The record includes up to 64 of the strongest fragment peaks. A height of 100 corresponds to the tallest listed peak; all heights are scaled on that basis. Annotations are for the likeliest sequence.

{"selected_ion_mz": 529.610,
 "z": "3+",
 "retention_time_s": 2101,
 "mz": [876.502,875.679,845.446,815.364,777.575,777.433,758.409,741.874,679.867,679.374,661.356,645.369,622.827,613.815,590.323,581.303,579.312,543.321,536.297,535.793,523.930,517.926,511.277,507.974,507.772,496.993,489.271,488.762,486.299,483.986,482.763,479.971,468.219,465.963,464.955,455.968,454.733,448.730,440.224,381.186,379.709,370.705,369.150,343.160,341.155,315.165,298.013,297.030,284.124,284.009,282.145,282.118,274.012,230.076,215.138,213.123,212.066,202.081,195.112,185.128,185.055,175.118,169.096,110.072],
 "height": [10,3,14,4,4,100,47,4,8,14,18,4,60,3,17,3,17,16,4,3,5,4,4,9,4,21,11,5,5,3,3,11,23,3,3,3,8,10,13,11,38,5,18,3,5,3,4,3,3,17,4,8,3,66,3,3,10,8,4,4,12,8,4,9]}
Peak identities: immonium H = 110.07; y1 = 175.12; a2 = 202.08; b2-H2O = 212.07; LT internal = 215.14; b2 = 230.08; SGH internal = 282.12; a3 = 315.17; b3 = 343.16; SSGH internal = 369.15; SGHV internal = 381.19; y4 = 486.30; parent-NH3+++ = 523.93; y10++ = 535.79; y10++ M+1 = 536.30; y5 = 543.32; y11++ = 579.31; y12-H2O++ = 613.82; y12++ = 622.83; y13++ = 679.37; y7 = 777.43; y8 = 876.50
Ranking: {"NN(+0.98)ISSGHVPHGPLTR": "toss-up", "N(+0.98)NISSGHVPHGPLTR": "long shot", "NNISSGHVPHGPLTR isolated at M+1": "long shot"}
Source protein: Double-stranded RNA-binding protein Staufen homolog 1 (STAU1, O95793)
Protein's organism: Homo sapiens

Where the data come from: Sampled organism(s): Homo sapiens. Proteins were cut into peptides with trypsin. The peptide ions were fragmented by HCD.